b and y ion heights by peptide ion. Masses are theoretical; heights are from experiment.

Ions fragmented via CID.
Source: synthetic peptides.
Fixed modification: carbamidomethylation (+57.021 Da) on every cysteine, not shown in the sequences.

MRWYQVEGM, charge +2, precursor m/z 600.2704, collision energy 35
525.74; 100 (b_8^2)
993.46; 95 (b_7)
563.25; 83 (y_5)
864.42; 79 (b_6)
765.35; 67 (b_5)
497.23; 41 (b_7^2)
435.19; 37 (y_4)
534.75; 30 (y_8^2)
207.08; 29 (y_2)
432.71; 29 (b_6^2)
1050.48; 28 (b_8)
637.29; 27 (b_4)
336.12; 22 (y_3)
912.39; 14 (y_7)
288.15; 10 (b_2)
474.23; 5 (b_3)
726.31; 4 (y_6)
319.15; 2 (b_4^2)
383.18; 2 (b_5^2)
1068.49; 2 (y_8)

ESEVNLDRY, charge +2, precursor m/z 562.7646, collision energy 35
680.34; 100 (y_5)
453.21; 65 (y_3)
338.18; 22 (y_2)
779.40; 20 (y_6)
454.73; 16 (y_7^2)
472.23; 13 (b_8^2)
182.08; 10 (y_1)
566.29; 9 (y_4)
908.45; 9 (y_7)
943.45; 8 (b_8)
445.19; 8 (b_4)
346.12; 6 (b_3)
672.32; 4 (b_6)
390.21; 2 (y_6^2)
787.35; 2 (b_7)
217.08; 2 (b_2)
498.24; 2 (y_8^2)
340.67; 1 (y_5^2)
995.48; 1 (y_8)

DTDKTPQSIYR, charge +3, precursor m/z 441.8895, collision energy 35
554.29; 100 (y_9^2)
538.30; 49 (y_4)
217.08; 26 (b_2)
393.69; 25 (b_7^2)
338.18; 20 (y_2)
432.73; 15 (y_7^2)
496.78; 13 (y_8^2)
382.21; 12 (y_6^2)
561.25; 11 (b_5)
451.27; 11 (y_3)
329.66; 7 (b_6^2)
226.14; 7 (y_3^2)
269.65; 4 (y_4^2)
175.12; 4 (y_1)
460.20; 3 (b_4)
786.36; 3 (b_7)
332.11; 3 (b_3)
493.74; 2 (b_9^2)
658.30; 2 (b_6)
666.36; 2 (y_5)
864.46; 1 (y_7)
333.68; 1 (y_5^2)
873.39; 1 (b_8)
437.20; 1 (b_8^2)
763.41; 1 (y_6)
281.13; 1 (b_5^2)

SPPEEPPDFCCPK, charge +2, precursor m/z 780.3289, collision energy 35
1020.43; 100 (y_8)
540.23; 40 (b_5)
688.29; 28 (y_11^2)
736.81; 21 (y_12^2)
1375.57; 20 (y_11)
1149.47; 10 (y_9)
711.30; 8 (y_5)
734.34; 5 (b_7)
510.72; 4 (y_8^2)
923.38; 4 (y_7)
411.19; 4 (b_4)
849.36; 4 (b_8)
1278.51; 4 (y_10)
826.32; 2 (y_6)
1156.46; 2 (b_10)
637.28; 2 (b_6)
996.43; 1 (b_9)
564.23; 1 (y_4)
462.19; 1 (y_7^2)
282.14; 1 (b_3)
1413.54; 1 (b_12)
575.24; 1 (y_9^2)
1316.49; 1 (b_11)
244.17; 1 (y_2)
639.76; 1 (y_10^2)
404.20; 1 (y_3)

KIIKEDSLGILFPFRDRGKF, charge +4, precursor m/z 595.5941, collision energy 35
726.91; 100 (y_12^2)
727.43; 100 (b_6)
751.09; 70 (y_19^3)
586.68; 55 (b_15^3)
641.86; 49 (y_10^2)
738.76; 45 (b_19^3)
713.40; 23 (y_18^3)
698.40; 21 (y_11^2)
727.93; 20 (b_13^2)
585.31; 18 (y_9^2)
549.33; 14 (b_10^2)
778.43; 13 (y_6)
355.27; 12 (b_3)
511.78; 12 (y_8^2)
696.07; 11 (b_18^3)
675.70; 10 (y_17^3)
522.64; 9 (y_13^3)
826.97; 8 (y_14^2)
464.28; 7 (b_8^2)
551.65; 6 (y_14^3)
677.06; 6 (b_17^3)
484.94; 6 (y_12^3)
783.45; 6 (y_13^2)
534.65; 5 (b_14^3)
507.30; 5 (y_4)
483.37; 5 (b_4)
622.33; 4 (y_5)
814.47; 4 (b_7)
428.24; 4 (y_10^3)
679.41; 3 (b_12^2)
492.79; 3 (b_9^2)
984.57; 3 (b_9)
612.41; 3 (b_5)
364.22; 3 (b_6^2)
927.55; 3 (b_8)
463.25; 3 (y_7^2)
309.86; 2 (b_8^3)
242.19; 2 (b_2)
390.55; 2 (y_9^3)
389.72; 2 (y_6^2)
949.00; 2 (y_16^2)
884.48; 2 (y_15^2)
341.52; 2 (y_8^3)
453.27; 2 (b_12^3)
1043.59; 1 (b_18^2)
254.16; 1 (y_4^2)
243.15; 1 (b_6^3)
294.18; 1 (y_2)
925.50; 1 (y_7)
879.52; 1 (b_15^2)
309.17; 1 (y_7^3)
1015.08; 1 (b_17^2)
1022.55; 1 (y_8)
351.20; 1 (y_3)
1097.66; 1 (b_10)
272.16; 1 (b_7^3)
937.03; 1 (b_16^2)
404.25; 1 (b_11^3)
589.99; 1 (y_15^3)
1210.74; 1 (b_11)
208.12; 1 (y_5^3)
1169.62; 1 (y_9)
204.81; 1 (b_5^3)
260.15; 1 (y_6^3)
166.09; 1 (y_1)
176.10; 1 (y_3^2)
178.14; 1 (b_3^2)
1395.79; 1 (y_11)

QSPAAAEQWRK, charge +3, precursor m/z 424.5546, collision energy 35
528.78; 100 (y_9^2)
409.22; 29 (y_6^2)
444.74; 12 (y_7^2)
480.26; 11 (y_8^2)
309.18; 9 (y_4^2)
563.28; 7 (b_10^2)
373.70; 7 (y_5^2)
489.29; 5 (y_3)
572.30; 5 (y_10^2)
216.10; 4 (b_2)
617.35; 4 (y_4)
147.11; 2 (y_1)
245.15; 2 (y_3^2)
303.21; 1 (y_2)
384.19; 1 (b_4)
746.39; 1 (y_5)
313.15; 1 (b_3)
888.47; 1 (y_7)
152.11; 1 (y_2^2)
655.30; 1 (b_7)
526.26; 1 (b_6)
817.43; 1 (y_6)
455.22; 1 (b_5)
783.36; 1 (b_8)
959.51; 1 (y_8)

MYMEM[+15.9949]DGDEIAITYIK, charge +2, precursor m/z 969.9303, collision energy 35
524.31; 100 (y_4)
822.88; 82 (y_14^2)
708.43; 73 (y_6)
1237.63; 72 (y_11)
1415.55; 57 (b_12)
1122.60; 54 (y_10)
637.39; 37 (y_5)
1231.43; 36 (b_10)
817.26; 28 (b_6)
904.41; 27 (y_15^2)
1302.47; 26 (b_11)
1384.67; 21 (y_12)
821.51; 20 (y_7)
950.56; 19 (y_8)
423.26; 19 (y_3)
1513.71; 15 (y_13)
702.23; 15 (b_5)
1065.58; 13 (y_9)
989.30; 13 (b_8)
1516.60; 12 (b_13)
1118.35; 11 (b_9)
692.84; 9 (y_12^2)
426.15; 7 (b_3)
1792.75; 6 (b_15)
1679.66; 5 (b_14)
555.19; 4 (b_4)
1644.75; 4 (y_14)
874.28; 4 (b_7)
757.36; 4 (y_13^2)
619.32; 3 (y_11^2)
295.11; 3 (b_2)
533.29; 2 (y_9^2)

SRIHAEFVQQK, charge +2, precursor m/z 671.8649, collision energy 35
598.81; 100 (b_10^2)
940.50; 93 (b_8)
1068.56; 88 (b_9)
649.37; 70 (y_5)
694.36; 53 (b_6)
841.43; 47 (b_7)
534.78; 33 (b_9^2)
628.35; 30 (y_10^2)
1196.62; 29 (b_10)
565.32; 29 (b_5)
502.30; 23 (y_4)
494.28; 23 (b_4)
421.22; 22 (b_7^2)
470.75; 21 (b_8^2)
244.14; 18 (b_2)
986.51; 18 (y_8)
849.45; 16 (y_7)
778.41; 13 (y_6)
1099.59; 12 (y_9)
275.17; 12 (y_2)
403.23; 10 (y_3)
550.30; 10 (y_9^2)
357.22; 7 (b_3)
325.19; 3 (y_5^2)
425.23; 3 (y_7^2)
283.16; 2 (b_5^2)

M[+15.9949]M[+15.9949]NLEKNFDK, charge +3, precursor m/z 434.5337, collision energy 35
504.26; 100 (y_8^2)
577.78; 91 (y_9^2)
578.24; 91 (b_9^2)
523.25; 68 (y_4)
326.18; 51 (y_5^2)
447.20; 36 (b_7^2)
447.24; 36 (y_7^2)
651.25; 33 (b_5)
651.35; 33 (y_5)
409.12; 32 (b_3)
409.21; 32 (y_3)
390.70; 30 (y_6^2)
262.13; 23 (y_4^2)
262.14; 23 (y_2)
522.21; 21 (b_4)
147.11; 18 (y_1)
295.08; 14 (b_2)
390.17; 13 (b_6^2)
780.39; 6 (y_6)
520.73; 4 (b_8^2)
779.34; 4 (b_6)
205.11; 3 (y_3^2)
893.39; 1 (b_7)
893.47; 1 (y_7)
1040.45; 1 (b_8)

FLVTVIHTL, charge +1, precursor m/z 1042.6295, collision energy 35
911.53; 100 (b_8)
810.49; 59 (b_7)
782.48; 15 (y_7)
370.21; 14 (y_3)
483.29; 11 (y_4)
683.41; 10 (y_6)
673.43; 10 (b_6)
560.34; 9 (b_5)
461.28; 6 (b_4)
582.36; 6 (y_5)
895.56; 2 (y_8)
360.23; 2 (b_3)

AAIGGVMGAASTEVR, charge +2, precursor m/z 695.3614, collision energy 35
790.41; 100 (y_8)
921.45; 91 (y_9)
591.31; 41 (y_5)
662.35; 35 (y_6)
624.32; 34 (y_13^2)
799.41; 29 (b_10)
600.32; 29 (b_7)
733.38; 23 (y_7)
1134.56; 20 (y_12)
728.38; 20 (b_9)
469.28; 20 (b_6)
504.28; 17 (y_4)
1077.54; 13 (y_11)
886.45; 12 (b_11)
657.34; 10 (b_8)
1020.51; 10 (y_10)
274.19; 7 (y_2)
403.23; 7 (y_3)
1215.60; 6 (b_14)
1116.54; 5 (b_13)
370.21; 3 (b_5)
987.49; 3 (b_12)
313.19; 2 (b_4)
367.20; 1 (y_7^2)
659.84; 1 (y_14^2)
461.23; 1 (y_9^2)
256.17; 1 (b_3)
1247.64; 1 (y_13)
539.27; 1 (y_11^2)
510.76; 1 (y_10^2)
395.71; 1 (y_8^2)

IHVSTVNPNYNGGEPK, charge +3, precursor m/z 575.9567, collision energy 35
488.23; 100 (y_9^2)
751.41; 44 (b_7)
545.25; 22 (y_10^2)
741.85; 15 (b_14^2)
563.29; 14 (b_10^2)
764.36; 13 (y_7)
637.37; 12 (b_6)
601.29; 11 (y_6)
975.45; 10 (y_9)
376.21; 7 (b_7^2)
244.13; 5 (y_5^2)
244.17; 5 (y_2)
487.25; 5 (y_5)
251.15; 3 (b_2)
538.30; 3 (b_5)
350.22; 2 (b_3)
424.73; 2 (b_8^2)
878.40; 2 (y_8)
382.68; 2 (y_7^2)
677.33; 2 (b_13^2)
962.51; 1 (b_9)
738.36; 1 (y_14^2)
430.23; 1 (y_4)
319.19; 1 (b_6^2)
373.21; 1 (y_3)
648.82; 1 (b_12^2)
301.15; 1 (y_6^2)
688.83; 1 (y_13^2)
1089.50; 1 (y_10)
437.25; 1 (b_4)
806.89; 1 (y_15^2)
594.79; 1 (y_11^2)
645.31; 1 (y_12^2)
187.11; 1 (y_3^2)
848.46; 1 (b_8)
1125.57; 1 (b_10)
219.13; 1 (b_4^2)
439.70; 1 (y_8^2)
1482.70; 1 (b_14)
1239.61; 1 (b_11)

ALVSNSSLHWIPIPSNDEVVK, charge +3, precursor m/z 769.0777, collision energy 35
1097.58; 100 (y_10)
549.30; 68 (y_10^2)
887.45; 68 (y_8)
604.82; 57 (b_11^2)
1208.64; 39 (b_11)
444.23; 31 (y_8^2)
653.35; 26 (b_12^2)
709.89; 23 (b_13^2)
548.28; 17 (b_10^2)
1095.56; 16 (b_10)
605.84; 15 (y_11^2)
1210.67; 11 (y_11)
909.48; 7 (b_9)
1080.06; 6 (b_20^2)
1418.78; 5 (b_13)
910.98; 4 (y_16^2)
698.88; 3 (y_12^2)
1000.53; 3 (y_9)
790.39; 2 (y_7)
867.46; 2 (y_15^2)
703.36; 2 (y_6)
823.95; 2 (y_14^2)
659.34; 1 (b_7)
572.30; 1 (b_6)
801.94; 1 (b_15^2)
589.32; 1 (y_5)
371.23; 1 (b_4)
284.20; 1 (b_3)
455.24; 1 (b_9^2)
485.27; 1 (b_5)
980.99; 1 (b_18^2)
352.18; 1 (y_6^2)
500.77; 1 (y_9^2)
474.29; 1 (y_4)
772.42; 1 (b_8)
916.47; 1 (b_17^2)
246.18; 1 (y_2)
1117.59; 1 (y_20^2)
345.25; 1 (y_3)
1305.69; 1 (b_12)
237.65; 1 (y_4^2)

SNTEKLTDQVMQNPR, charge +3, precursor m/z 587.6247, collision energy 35
645.31; 100 (y_5)
780.40; 61 (y_13^2)
514.27; 53 (y_4)
558.78; 38 (b_10^2)
745.35; 27 (b_13^2)
386.21; 23 (y_3)
323.16; 22 (y_5^2)
744.38; 19 (y_6)
509.25; 16 (b_9^2)
624.30; 12 (b_11^2)
272.17; 12 (y_2)
1017.48; 11 (b_9)
544.76; 11 (y_9^2)
688.33; 10 (b_12^2)
1116.55; 10 (b_10)
729.87; 9 (y_12^2)
560.27; 9 (b_5)
436.72; 9 (y_7^2)
494.24; 8 (y_8^2)
372.69; 7 (y_6^2)
889.43; 6 (b_8)
774.40; 5 (b_7)
202.08; 5 (b_2)
445.22; 5 (b_8^2)
872.44; 4 (y_7)
665.35; 3 (y_11^2)
601.30; 3 (y_10^2)
673.35; 3 (b_6)
432.17; 3 (b_4)
175.12; 2 (y_1)
257.64; 2 (y_4^2)
303.13; 2 (b_3)
1247.59; 1 (b_11)
837.42; 1 (y_14^2)
793.88; 1 (b_14^2)
987.47; 1 (y_8)
1088.52; 1 (y_9)
337.18; 1 (b_6^2)